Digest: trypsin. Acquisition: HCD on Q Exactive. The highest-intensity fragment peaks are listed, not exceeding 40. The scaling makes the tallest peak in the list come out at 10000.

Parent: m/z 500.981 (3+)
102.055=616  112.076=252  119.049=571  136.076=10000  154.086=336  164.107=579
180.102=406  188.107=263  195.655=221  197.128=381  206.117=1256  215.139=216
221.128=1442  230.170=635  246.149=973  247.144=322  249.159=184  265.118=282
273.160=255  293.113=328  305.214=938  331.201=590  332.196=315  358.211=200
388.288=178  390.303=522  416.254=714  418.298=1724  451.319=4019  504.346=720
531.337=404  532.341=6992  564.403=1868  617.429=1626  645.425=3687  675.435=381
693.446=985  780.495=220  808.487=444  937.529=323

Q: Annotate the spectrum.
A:
y1: 451.32
y2: 564.40
y3: 693.45
b1: 418.30
b2: 532.34
b3: 645.43
b4: 808.49
b5: 937.53
y3-H2O: 675.44
a1: 390.30
a2: 504.35
a3: 617.43
a4: 780.50
YE-CO internal: 265.12
YE internal: 293.11
immonium E: 102.06
immonium Y: 136.08
intact tag: 305.21

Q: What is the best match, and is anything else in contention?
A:
- [TMTpro]-LNLYELK[TMTpro] (confidence 98%)

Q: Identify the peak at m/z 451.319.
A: You are looking at y1 at m/z 451.319, which corresponds to the last residue (K), charge 1+.